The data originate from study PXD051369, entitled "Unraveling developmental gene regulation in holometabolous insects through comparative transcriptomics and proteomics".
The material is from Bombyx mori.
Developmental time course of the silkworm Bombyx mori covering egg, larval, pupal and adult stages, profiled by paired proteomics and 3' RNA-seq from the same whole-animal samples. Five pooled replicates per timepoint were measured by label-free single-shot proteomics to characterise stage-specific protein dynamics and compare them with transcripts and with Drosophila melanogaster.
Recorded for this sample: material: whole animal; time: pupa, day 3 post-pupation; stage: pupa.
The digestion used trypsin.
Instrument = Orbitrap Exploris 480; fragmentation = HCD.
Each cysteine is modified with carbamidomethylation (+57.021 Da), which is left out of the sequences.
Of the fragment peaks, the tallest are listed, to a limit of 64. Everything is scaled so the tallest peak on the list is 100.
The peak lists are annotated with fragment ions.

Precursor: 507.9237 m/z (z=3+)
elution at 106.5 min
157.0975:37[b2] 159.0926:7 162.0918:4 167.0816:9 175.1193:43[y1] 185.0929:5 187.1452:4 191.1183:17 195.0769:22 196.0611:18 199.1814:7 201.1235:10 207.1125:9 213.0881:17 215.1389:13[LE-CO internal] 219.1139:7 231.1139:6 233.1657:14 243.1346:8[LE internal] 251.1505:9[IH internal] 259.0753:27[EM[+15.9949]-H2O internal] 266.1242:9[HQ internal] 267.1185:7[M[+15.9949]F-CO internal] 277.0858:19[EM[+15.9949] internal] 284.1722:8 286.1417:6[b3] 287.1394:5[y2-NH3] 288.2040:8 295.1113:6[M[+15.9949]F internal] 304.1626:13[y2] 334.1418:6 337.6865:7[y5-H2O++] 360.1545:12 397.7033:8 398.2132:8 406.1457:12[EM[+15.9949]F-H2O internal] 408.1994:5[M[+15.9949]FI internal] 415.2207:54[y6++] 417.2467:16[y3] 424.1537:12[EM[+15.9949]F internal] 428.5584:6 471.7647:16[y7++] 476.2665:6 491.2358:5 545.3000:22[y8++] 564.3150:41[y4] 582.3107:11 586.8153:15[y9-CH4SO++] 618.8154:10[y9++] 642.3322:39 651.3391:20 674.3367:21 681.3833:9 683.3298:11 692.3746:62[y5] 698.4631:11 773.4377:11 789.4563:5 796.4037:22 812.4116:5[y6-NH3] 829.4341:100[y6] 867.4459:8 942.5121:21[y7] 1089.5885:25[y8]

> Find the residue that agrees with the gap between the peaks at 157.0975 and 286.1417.
The spacing comes out at 129.0442. That corresponds to glutamate (E), residue mass 129.0426.

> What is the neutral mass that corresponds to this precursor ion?
1520.749 Da = 3 × (m/z − 1.00728).

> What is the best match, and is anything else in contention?
GVEM[+15.9949]FIHQFLER - confident, 99%

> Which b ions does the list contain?
b2 and b3.

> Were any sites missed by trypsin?
No.